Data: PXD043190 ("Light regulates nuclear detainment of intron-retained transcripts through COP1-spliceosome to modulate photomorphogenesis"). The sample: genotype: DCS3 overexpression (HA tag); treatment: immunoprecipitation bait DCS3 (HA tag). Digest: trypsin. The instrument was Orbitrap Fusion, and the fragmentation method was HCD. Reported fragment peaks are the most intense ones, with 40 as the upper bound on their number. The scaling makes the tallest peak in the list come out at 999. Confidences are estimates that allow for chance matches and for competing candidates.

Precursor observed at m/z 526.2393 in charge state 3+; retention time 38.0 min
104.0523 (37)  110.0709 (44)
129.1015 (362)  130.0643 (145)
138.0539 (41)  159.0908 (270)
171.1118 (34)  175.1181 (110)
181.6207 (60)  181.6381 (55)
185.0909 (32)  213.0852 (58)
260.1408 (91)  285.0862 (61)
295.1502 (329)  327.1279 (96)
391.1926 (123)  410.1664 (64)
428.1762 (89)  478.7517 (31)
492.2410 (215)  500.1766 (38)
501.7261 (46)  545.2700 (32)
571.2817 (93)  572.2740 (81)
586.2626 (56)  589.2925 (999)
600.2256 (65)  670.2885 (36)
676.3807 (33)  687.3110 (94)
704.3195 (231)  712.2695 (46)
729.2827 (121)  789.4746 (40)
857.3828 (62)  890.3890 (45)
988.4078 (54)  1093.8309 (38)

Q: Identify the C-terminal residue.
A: Arginine [R].

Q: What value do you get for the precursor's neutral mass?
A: With 1.00728 as the proton mass, (m/z − 1.00728) × 3 = 1575.696 Da.

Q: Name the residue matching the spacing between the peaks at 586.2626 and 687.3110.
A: The peaks are 101.0484 apart, matching threonine (T) with residue mass 101.0477.

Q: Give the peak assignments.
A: imm(M) at 104.0523, imm(W) at 159.0908, y1 at 175.1181, internal-PD-CO at 185.0909, internal-PD at 213.0852, b2 at 260.1408, y5^2+ at 295.1502, internal-PDN at 327.1279, y3 at 391.1926, internal-PDNT at 428.1762, y4 at 492.2410, y5-H2O at 571.2817, b5 at 586.2626, y5 at 589.2925, b6-NH3 at 670.2885, b6 at 687.3110, y6 at 704.3195, internal-PDNTWD at 729.2827, y7 at 890.3890, b8 at 988.4078

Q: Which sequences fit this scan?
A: MKPDNTWDPTSER
Reliability: firm

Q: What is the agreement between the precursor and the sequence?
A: With a calculated m/z of 526.2402, the error comes to -1.7 ppm.

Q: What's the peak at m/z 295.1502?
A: The signal at m/z 295.1502 is annotated y5^2+: the last 5 residues (PTSER), charge 2+.